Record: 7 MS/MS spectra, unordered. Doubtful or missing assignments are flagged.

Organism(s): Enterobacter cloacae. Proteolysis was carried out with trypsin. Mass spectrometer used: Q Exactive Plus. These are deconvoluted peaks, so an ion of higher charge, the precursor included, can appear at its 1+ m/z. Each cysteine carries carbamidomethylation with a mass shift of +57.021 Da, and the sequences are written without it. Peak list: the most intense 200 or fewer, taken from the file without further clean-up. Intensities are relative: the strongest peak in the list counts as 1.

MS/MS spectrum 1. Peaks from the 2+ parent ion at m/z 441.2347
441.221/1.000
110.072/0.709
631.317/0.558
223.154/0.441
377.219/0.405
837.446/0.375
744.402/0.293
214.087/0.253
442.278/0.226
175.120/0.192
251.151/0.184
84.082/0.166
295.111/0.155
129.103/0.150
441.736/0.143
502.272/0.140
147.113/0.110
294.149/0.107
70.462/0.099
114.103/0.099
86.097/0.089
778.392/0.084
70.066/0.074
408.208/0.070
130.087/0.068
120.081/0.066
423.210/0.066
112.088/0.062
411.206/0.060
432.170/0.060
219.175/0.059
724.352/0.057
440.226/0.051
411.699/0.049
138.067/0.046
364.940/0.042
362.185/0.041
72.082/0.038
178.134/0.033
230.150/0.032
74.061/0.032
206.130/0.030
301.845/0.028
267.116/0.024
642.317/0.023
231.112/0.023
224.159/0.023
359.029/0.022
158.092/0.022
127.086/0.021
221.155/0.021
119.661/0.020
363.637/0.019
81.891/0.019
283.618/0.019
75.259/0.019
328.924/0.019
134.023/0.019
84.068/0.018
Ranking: {"HIEGAAQR": 0.60}
Matched peaks: Imm-L/I 86.097; Imm-H 110.072; Imm-R-NH3 112.088; y1-NH3 158.092; y1 175.120; a2 223.154; a2 isotope 224.159; b2 251.151; b3-H2O 362.185; y5 502.272; y6 631.317; y7 744.402

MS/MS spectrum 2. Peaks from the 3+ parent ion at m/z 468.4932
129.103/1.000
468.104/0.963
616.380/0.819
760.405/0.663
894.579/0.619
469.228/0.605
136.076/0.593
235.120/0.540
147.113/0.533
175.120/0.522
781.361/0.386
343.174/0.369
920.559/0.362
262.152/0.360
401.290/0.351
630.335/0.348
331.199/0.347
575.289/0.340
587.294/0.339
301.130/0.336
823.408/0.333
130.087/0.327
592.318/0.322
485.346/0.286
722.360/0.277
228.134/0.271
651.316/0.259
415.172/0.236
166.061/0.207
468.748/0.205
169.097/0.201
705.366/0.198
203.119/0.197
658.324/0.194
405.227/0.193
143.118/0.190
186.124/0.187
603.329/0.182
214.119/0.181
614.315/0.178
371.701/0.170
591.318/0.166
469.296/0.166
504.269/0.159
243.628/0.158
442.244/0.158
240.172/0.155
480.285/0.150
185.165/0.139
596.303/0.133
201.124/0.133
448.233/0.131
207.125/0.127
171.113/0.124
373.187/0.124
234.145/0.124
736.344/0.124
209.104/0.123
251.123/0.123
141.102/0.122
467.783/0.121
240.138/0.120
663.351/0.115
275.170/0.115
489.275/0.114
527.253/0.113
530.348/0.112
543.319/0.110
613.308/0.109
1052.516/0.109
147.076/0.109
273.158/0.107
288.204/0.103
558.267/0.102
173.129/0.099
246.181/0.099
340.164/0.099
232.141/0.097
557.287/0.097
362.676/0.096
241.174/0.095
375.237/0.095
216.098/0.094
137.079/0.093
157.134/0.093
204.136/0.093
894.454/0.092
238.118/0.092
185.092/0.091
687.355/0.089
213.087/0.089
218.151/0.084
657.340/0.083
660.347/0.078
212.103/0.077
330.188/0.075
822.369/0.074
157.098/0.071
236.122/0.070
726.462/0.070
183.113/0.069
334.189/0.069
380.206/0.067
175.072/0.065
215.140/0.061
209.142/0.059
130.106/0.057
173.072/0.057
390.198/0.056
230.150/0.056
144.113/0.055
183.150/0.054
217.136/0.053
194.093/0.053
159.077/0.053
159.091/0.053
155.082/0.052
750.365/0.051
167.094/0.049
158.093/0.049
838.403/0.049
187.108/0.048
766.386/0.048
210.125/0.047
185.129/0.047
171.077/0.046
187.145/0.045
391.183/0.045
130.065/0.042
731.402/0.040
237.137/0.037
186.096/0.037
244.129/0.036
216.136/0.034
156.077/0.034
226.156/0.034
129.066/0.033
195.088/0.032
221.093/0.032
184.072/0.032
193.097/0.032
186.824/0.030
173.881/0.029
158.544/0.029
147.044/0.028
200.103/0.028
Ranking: unidentified

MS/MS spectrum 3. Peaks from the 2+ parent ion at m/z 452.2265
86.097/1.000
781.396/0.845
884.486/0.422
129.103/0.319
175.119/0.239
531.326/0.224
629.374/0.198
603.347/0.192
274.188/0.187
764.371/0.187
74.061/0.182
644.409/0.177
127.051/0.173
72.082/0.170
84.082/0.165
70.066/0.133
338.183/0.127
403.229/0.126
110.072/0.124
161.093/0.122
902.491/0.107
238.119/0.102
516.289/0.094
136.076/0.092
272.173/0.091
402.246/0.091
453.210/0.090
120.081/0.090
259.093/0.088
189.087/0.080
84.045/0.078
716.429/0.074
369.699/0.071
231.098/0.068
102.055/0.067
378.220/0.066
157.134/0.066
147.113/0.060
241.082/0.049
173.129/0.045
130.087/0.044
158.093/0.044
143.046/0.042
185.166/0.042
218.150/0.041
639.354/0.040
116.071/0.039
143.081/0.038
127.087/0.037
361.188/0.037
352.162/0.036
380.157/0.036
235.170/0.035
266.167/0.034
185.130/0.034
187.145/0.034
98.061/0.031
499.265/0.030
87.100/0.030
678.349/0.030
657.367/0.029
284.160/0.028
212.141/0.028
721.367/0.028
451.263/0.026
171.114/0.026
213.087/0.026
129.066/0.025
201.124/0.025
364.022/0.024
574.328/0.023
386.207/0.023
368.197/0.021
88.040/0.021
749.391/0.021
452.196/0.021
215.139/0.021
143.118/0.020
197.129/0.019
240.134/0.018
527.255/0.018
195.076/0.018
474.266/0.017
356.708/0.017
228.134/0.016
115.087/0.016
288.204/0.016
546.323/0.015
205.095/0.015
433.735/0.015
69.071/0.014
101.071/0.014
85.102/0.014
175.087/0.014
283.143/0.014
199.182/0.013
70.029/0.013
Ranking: no peptide assigned

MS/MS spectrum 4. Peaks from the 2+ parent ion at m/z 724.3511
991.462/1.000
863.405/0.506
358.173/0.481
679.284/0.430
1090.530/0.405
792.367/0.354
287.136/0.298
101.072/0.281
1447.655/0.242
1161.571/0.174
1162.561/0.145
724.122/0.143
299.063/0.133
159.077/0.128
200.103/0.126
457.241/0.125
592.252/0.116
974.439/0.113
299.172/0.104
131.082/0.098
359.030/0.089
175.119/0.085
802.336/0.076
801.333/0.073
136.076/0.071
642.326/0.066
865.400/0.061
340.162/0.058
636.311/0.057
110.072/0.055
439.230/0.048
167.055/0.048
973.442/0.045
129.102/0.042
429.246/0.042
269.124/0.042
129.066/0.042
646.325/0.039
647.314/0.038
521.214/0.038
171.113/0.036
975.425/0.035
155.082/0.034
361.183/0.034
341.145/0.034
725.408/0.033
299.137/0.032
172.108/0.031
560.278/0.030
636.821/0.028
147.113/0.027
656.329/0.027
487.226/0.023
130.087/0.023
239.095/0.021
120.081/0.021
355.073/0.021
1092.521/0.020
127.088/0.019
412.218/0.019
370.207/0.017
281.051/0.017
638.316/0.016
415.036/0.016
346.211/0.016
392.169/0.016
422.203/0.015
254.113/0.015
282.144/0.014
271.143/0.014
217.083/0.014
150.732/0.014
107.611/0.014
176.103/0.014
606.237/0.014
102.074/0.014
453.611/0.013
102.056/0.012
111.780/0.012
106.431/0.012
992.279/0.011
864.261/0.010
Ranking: none found

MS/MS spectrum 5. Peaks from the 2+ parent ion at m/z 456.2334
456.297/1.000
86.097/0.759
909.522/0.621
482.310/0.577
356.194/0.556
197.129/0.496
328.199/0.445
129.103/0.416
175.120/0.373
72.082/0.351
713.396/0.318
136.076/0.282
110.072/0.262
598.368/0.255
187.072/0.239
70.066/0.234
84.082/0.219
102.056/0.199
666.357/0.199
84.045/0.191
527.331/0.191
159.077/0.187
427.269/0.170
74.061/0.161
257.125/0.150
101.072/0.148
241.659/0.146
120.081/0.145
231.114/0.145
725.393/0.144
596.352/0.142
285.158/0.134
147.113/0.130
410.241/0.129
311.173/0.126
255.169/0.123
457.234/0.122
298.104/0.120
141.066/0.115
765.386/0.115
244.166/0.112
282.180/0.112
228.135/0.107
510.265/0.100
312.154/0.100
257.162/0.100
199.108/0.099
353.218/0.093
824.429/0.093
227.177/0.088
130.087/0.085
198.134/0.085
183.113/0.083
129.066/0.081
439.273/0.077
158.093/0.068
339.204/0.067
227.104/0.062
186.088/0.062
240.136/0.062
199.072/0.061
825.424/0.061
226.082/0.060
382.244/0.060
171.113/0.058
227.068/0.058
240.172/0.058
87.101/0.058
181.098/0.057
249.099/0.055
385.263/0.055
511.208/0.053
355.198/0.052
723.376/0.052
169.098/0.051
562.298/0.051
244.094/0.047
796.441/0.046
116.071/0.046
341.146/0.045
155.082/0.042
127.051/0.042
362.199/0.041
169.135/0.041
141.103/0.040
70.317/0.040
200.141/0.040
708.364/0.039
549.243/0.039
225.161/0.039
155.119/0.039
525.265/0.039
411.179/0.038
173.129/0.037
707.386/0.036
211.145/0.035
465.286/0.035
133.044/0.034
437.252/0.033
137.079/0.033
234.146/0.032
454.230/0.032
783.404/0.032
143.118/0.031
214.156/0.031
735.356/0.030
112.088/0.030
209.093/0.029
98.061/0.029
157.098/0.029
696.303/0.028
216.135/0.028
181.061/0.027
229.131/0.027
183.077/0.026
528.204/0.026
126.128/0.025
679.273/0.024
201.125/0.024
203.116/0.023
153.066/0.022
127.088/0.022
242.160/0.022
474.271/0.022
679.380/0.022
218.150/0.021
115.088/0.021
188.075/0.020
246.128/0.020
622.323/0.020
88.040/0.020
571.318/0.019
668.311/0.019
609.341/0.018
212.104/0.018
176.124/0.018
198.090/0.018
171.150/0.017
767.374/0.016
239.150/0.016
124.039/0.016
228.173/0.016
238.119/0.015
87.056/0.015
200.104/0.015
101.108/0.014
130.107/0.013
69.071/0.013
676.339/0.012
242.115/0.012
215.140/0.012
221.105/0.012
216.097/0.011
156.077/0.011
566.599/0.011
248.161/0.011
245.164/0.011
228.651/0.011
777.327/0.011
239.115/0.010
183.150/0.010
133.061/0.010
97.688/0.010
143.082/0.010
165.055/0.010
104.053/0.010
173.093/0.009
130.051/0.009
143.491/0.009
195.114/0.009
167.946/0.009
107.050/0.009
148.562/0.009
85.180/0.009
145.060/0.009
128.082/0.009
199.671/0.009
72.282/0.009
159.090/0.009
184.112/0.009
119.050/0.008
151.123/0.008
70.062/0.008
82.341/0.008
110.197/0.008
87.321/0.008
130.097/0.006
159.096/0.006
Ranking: {"GEENPPLR": 0.90}
Matched peaks: Imm-P 70.066; Imm-E-H2O 84.045; Imm-L/I 86.097; Imm-N 87.056; Imm-L/I isotope 87.101; Imm-E 102.056; Imm-R-NH3 112.088; y1-NH3 158.093; a2 159.077; y1-NH3 isotope 159.096; y1 175.120; y1 isotope 176.124; b2 187.072; b2 isotope 188.075; y4^2 241.659; y4^2 isotope 242.160; b3-H2O 298.104; int. ENP 341.146; y4-NH3 465.286; y4 482.310; y5 596.352; y6-H2O 707.386; y6-NH3 708.364; y6 725.393

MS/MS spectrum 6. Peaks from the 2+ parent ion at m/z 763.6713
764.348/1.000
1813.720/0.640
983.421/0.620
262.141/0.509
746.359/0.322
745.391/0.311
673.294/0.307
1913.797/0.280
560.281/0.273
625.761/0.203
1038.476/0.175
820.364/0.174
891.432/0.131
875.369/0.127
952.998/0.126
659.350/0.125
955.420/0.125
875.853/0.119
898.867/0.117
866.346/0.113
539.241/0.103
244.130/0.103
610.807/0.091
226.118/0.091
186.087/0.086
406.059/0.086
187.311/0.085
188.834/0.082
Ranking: unassigned

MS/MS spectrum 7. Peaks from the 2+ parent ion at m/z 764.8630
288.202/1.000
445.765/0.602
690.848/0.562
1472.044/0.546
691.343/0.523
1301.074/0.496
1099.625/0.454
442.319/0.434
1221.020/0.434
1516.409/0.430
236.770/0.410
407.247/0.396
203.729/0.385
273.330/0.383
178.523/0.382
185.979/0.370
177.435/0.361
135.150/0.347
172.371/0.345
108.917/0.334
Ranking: none found